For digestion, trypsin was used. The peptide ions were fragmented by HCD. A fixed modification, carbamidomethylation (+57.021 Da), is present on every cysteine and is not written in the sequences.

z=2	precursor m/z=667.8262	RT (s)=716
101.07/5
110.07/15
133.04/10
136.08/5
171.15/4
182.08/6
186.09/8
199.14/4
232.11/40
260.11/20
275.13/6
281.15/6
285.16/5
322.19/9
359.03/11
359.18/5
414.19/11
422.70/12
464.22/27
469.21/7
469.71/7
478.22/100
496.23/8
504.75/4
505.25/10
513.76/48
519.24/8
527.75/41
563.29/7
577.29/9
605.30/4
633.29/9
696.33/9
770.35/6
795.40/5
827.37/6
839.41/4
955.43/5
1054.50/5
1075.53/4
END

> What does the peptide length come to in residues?
Its length is 11 residues.

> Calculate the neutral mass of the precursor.
1333.638 Da, i.e. (m/z − 1.00728) × 2.

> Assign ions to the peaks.
y1 = 182.08, y2 = 281.15, y7 = 839.41, b2 = 260.11, b3 = 359.18, b4 = 496.23, b5 = 633.29, b6 = 770.35, b7 = 827.37, b7 2+ = 414.19, b8 = 955.43, b8 2+ = 478.22, b9 = 1054.50, b9 2+ = 527.75, b10 2+ = 577.29, b8-H2O 2+ = 469.21, b8-NH3 2+ = 469.71, b9-NH3 2+ = 519.24, a1 = 133.04, a2 = 232.11, a5 = 605.30, int(VV-CO) = 171.15, int(GQ) = 186.09, int(VV) = 199.14, int(HH) = 275.13, int(GQV) = 285.16, Q immonium = 101.07, H immonium = 110.07, Y immonium = 136.08

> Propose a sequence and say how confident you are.
* CVVHHHGQVVY	0.99

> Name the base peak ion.
m/z 478.22 is assigned as b8 2+, that is, the first 8 residues (CVVHHHGQ), charge 2+.

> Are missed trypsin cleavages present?
Missed cleavages: none.